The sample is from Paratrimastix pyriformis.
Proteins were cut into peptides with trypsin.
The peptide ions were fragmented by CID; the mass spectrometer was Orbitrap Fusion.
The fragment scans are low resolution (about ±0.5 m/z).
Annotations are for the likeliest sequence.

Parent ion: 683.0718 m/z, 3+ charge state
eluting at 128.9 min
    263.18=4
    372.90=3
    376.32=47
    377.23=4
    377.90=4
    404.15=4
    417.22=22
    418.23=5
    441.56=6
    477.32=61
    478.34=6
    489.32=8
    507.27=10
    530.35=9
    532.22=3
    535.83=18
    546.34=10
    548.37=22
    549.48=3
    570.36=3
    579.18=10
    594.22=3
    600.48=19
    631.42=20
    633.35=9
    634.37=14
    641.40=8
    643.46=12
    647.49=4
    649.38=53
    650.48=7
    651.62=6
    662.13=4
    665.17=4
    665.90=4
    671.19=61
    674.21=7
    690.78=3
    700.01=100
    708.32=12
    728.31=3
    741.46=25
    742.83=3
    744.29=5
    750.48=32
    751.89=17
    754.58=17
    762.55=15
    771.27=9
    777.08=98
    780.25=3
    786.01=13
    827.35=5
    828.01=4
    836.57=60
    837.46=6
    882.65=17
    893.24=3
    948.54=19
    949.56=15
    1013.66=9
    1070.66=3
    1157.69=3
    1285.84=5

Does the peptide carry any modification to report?
Yes, it carries a TMT 6/10/11-plex tag on the N-terminus and a TMT 6/10/11-plex tag on K16.

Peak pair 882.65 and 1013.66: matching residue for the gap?
The gap comes to 131.01. The residue that fits is methionine (M), residue mass 131.04.

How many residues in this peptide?
The peptide has 16 residues.

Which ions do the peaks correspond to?
376.32 y1 +K(+229.16), 477.32 y2 +T, 548.37 y3 +A, 649.38 y4 +T, 762.55 y5 +I, 489.32 y7^2 +SQ, 647.49 y10^2 +QMG, 641.40 b5, 754.58 b6 +I, 882.65 b7 +Q, 1013.66 b8 +M, 507.27 b8^2, 1070.66 b9 +G, 535.83 b9^2, 1157.69 b10 +S, 579.18 b10^2, 1285.84 b11 +Q, 643.46 b11^2, 700.01 b12^2 +I, 750.48 b13^2 +T, 786.01 b14^2 +A, 836.57 b15^2 +T, 530.35 y3-H2O, 631.42 y4-H2O, 570.36 b10-H2O^2, 634.37 b11-H2O^2, 741.46 b13-H2O^2, 777.08 b14-H2O^2, 377.23 y1 iso1, 478.34 y2 iso1, 549.48 y3 iso1, 650.48 y4 iso1

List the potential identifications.
(+229.16)-IGAGLIQMGSQITATK(+229.16) (confidence 99%)

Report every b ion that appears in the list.
b5, b6, b7, b8, b9, b10, b11, b12, b13, b14 and b15.

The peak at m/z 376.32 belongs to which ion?
For m/z 376.32, the assignment is y1: the last residue (K), charge 1+.